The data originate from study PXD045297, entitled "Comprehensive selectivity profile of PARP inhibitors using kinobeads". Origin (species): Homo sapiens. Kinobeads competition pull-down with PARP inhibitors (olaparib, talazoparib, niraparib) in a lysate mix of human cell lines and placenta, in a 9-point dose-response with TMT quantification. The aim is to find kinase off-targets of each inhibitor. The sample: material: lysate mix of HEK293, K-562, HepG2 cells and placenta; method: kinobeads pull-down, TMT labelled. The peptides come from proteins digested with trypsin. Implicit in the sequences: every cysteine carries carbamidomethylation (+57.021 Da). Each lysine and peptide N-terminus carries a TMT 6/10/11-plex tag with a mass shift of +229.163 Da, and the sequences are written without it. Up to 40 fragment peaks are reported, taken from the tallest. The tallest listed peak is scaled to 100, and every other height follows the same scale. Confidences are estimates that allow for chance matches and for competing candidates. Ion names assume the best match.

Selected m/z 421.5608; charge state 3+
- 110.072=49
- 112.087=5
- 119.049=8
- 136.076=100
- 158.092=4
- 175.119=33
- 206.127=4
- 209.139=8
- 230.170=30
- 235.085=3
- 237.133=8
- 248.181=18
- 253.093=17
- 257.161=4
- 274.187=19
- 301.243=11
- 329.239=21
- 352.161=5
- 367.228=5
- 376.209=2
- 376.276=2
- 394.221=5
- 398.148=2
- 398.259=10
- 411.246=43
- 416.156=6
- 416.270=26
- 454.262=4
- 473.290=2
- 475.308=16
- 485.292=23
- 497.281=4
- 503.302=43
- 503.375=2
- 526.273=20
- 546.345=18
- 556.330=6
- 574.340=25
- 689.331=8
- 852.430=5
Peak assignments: 110.072 imm. H; 112.087 imm. R-NH3; 136.076 imm. Y; 158.092 y1-NH3; 175.119 y1; 206.127 y3^2; 209.139 internal HV-CO; 230.170 tag ion; 237.133 internal HV; 253.093 internal DH; 257.161 y2-NH3; 274.187 y2; 301.243 a1; 329.239 b1; 352.161 internal DHV; 394.221 y3-NH3; 398.259 b2-H2O; 411.246 y3; 416.156 internal YDH; 416.270 b2; 475.308 a3; 485.292 b3-H2O; 503.302 b3; 526.273 y4; 546.345 a4; 556.330 b4-H2O; 574.340 b4; 689.331 y5; 852.430 b6
Assignment: VSSAYDHVR 99%
Modified residues: only the fixed ones | Formula: C52[13C]4H88N15[15N]O17 | Bond coverage: 8 of 8 | Protein match: Mitogen-activated protein kinase 3 (MAPK3, P27361) | Measured neutral mass: 1261.661 Da | Order not shown by the fragments: none